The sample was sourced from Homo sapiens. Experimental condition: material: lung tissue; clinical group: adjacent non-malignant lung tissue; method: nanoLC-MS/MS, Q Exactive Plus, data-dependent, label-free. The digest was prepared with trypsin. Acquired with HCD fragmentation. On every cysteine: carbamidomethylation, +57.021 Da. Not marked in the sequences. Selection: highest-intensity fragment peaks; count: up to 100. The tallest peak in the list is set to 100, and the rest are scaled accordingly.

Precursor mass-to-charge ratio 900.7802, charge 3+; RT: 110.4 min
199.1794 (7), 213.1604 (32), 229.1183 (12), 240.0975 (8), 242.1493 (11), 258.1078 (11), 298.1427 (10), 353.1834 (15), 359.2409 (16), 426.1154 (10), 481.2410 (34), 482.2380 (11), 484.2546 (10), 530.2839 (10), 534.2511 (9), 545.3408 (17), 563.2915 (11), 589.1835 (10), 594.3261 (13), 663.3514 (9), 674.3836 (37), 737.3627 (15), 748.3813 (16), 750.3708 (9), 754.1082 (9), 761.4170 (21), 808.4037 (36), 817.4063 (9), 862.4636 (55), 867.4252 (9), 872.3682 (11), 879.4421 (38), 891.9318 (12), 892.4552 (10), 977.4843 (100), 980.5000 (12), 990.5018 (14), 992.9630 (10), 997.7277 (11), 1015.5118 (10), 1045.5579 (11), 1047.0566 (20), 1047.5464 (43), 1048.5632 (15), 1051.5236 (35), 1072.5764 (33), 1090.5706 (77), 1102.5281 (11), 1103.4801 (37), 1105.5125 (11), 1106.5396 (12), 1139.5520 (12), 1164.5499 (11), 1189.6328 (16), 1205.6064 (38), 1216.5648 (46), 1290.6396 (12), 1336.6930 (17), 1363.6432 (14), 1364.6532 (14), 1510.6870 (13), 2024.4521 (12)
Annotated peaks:
  359.2409 y3+
  545.3408 y5+
  674.3836 y6+
  761.4170 y7+
  862.4636 y8+
  977.4843 y9+
  1090.5706 y10+
  1189.6328 y11+
  1336.6930 y12+
  242.1493 b3+
  1103.4801 b10+
  1216.5648 b11+
  1363.6432 b12+
  1510.6870 b13+
  1072.5764 y10-H2O+
  872.3682 b8-NH3+
  213.1604 int(VL)
  229.1183 int(DL)
  1364.6532 b12+ iso1
Peptide matches:
1) AVAFQDCPVDLFFVLDTSESVALR at M+1 (high)
Modifications: only the fixed ones | Formula: C122H187N29O38S | Monoisotopic mass: 2698.3313 Da | Bonds covered: 12 of 23 | Neutral mass: 2699.319 Da (M+1 peak) | Residues the ladder does not order: A1-A3, F4-D10, S20-V21, A22-R24